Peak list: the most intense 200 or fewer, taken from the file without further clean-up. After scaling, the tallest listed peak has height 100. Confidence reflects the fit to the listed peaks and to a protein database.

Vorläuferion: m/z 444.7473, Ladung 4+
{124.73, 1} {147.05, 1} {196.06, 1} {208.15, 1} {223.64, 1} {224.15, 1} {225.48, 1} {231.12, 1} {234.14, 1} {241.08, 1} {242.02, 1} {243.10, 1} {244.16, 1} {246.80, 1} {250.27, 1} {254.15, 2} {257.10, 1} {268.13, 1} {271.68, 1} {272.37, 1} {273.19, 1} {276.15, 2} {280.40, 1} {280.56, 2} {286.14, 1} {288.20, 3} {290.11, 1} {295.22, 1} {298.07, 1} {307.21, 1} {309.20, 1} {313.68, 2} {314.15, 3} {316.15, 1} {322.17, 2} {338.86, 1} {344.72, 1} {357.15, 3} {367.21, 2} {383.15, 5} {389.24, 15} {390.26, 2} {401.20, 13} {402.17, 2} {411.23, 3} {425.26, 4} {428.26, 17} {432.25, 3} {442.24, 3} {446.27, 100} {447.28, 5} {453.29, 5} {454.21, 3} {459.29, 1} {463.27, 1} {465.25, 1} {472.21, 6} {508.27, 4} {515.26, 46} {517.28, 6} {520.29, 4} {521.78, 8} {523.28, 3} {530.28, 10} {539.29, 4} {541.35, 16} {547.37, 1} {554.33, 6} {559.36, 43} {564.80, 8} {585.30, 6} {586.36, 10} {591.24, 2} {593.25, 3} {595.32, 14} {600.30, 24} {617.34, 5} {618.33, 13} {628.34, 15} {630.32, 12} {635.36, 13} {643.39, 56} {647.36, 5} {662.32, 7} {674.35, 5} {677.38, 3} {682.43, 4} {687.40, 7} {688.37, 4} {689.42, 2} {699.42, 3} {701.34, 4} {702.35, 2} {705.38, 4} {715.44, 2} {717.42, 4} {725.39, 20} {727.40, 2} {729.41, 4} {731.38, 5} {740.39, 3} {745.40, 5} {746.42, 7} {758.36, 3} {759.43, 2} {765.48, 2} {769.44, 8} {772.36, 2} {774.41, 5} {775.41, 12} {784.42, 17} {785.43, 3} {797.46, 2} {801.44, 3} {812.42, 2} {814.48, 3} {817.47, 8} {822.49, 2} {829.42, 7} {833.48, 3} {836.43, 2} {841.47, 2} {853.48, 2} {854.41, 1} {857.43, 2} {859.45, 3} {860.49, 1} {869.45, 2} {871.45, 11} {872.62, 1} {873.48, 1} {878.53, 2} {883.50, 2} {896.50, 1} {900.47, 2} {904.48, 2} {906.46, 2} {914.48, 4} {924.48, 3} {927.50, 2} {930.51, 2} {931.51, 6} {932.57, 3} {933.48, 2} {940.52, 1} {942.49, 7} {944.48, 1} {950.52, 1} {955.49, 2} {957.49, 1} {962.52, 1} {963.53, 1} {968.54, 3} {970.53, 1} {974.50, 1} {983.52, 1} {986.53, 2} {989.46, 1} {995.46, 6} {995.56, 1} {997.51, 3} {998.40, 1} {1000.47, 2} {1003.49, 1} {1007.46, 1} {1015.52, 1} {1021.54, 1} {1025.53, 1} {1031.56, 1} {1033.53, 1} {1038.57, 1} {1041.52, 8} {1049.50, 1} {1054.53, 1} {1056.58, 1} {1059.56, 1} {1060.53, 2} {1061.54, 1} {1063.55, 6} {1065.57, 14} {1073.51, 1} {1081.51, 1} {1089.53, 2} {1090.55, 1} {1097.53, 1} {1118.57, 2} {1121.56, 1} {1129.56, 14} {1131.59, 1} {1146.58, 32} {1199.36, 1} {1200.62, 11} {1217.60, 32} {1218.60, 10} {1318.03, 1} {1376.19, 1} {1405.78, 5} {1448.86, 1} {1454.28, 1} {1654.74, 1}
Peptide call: KM(ox)LGATKPSESALGTIR
ID confidence: firm, 99%
Calculated monoisotopic mass: 1774.9611 Da; Intensity explained: 31%; Cleavages seen: 11 of 16; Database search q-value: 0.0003; Species: Phytophthora nicotianae; Order not shown by the fragments: K1-A5, P8-S9
Fragment assignments:
559.36	y5
1146.58	b11
1217.60	b12
600.30	b12-H2O^2
428.26	y4-H2O
541.35	y5-H2O
389.24	y3
1129.56	b11-NH3
401.20	int. ESAL
618.33	b6
530.28	b10^2
1218.60	b12 13C
1041.52	b10-H2O
564.80	b11-H2O^2
746.42	b7
517.28	b5
554.33	b6-CH4SO
472.21	int. PSESA
682.43	b7-CH4SO
729.41	b7-NH3
717.42	y7
288.20	y2
699.42	y7-H2O
801.44	b16^2
930.51	b9
1031.56	a10
223.64	y4^2
1059.56	b10

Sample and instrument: Sample source (organism): Phytophthora nicotianae. Sample details: material: zoospore flagella membrane fraction; time: zoospore stage; medium: V8 liquid medium, then 2% water agar for 7 days, zoospores released in water; extract: membrane-enriched (Mem-PER), SDS-PAGE gel band in-gel tryptic digest. The proteins were cleaved with trypsin. Acquired on timsTOF Pro.